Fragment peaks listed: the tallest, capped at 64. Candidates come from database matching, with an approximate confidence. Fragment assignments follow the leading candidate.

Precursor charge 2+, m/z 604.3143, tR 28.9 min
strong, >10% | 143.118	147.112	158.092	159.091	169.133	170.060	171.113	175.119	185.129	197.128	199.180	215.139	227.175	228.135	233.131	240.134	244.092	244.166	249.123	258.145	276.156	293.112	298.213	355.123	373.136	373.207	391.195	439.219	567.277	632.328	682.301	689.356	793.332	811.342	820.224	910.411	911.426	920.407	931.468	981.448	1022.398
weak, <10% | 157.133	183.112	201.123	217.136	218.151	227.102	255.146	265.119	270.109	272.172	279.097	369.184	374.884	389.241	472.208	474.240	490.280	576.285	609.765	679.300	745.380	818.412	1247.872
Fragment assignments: y1 +K (147.112) | y2 +E (276.156) | y3 +Y (439.219) | y5 +GA (567.277) | y6 +N[+0.9840] (682.301) | y7 +E (811.342) | y8 +V (910.411) | y9 +A (981.448) | b2 +II (227.175) | b3 +A (298.213) | y2-H2O (258.145) | y7-H2O (793.332) | a2 (199.180) | internal AV-CO (143.118) | internal IA-CO (157.133) | internal AV (171.113) | internal IA (185.129) | internal N[+0.9840]GA (244.092) | internal YE-CO (265.119) | internal YE (293.112) | internal EN[+0.9840]GA (373.136)
Sequence: IIAVEN[+0.9840]GAYEK (99%)
Modified residues: deamidation on N6; Mass error: +0.7 ppm; Cleavages seen: 8 of 10; Protein match: Probable electron transfer flavoprotein subunit alpha (MMYC01_200105, A0A150ASU2); Neutral mass: 1206.614 Da; Order not shown by the fragments: G7-A8

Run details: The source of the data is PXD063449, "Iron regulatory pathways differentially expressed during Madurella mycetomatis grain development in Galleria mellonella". The sample derives from Madurella mycetomatis. Experimental condition: strain: MM55; material: mycelia; treatment: iron limitation; time: 7 days; medium: iron-deplete yeast nitrogen base with glucose and glutamine, pH 6.5; extract: SDS lysate, FASP tryptic digest. The digest was prepared with trypsin. The measurements used Q Exactive as the mass spectrometer and HCD for fragmentation.